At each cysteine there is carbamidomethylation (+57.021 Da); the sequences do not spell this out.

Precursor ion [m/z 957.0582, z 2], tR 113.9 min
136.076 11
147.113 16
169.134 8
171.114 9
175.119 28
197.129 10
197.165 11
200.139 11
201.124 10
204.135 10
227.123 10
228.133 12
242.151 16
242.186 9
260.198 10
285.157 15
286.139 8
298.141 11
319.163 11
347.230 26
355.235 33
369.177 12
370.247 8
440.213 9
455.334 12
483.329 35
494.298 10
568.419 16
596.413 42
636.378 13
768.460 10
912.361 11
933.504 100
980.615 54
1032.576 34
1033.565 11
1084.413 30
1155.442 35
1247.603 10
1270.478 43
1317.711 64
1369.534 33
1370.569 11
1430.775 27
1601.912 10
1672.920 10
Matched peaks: 147.11: y1, 169.13: VP-CO internal, 171.11: GL internal, 197.13: VP internal, 201.12: SL internal, 242.15: IAG internal, 242.19: b2, 260.20: y2, 286.14: IGD internal, 298.14: PAE internal, 347.23: y3, 355.24: IAGL internal, 369.18: PAEA internal, 370.25: b4, 440.21: PAEAA internal, 455.33: a5, 483.33: b5, 494.30: y4, 568.42: a6, 596.41: b6, 636.38: y6, 768.46: b8, 933.50: y9, 980.62: b10, 1032.58: y10, 1317.71: y13, 1430.78: y14
Sequence: KIAGLIGDLVPAEAAFSLK, 99%
PTMs: none
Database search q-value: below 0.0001
Organism: Paracoccus denitrificans
Measured neutral mass: 1912.102 Da

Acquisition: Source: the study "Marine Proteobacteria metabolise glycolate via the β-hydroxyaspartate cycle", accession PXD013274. Sample source (organism): Paracoccus denitrificans PD1222. Conditions of this sample: strain: PD1222; material: cells; time: mid-exponential phase; extract: SDS lysate, tryptic peptides (SP3). Peptides were produced with trypsin as the protease. Recorded on Q Exactive.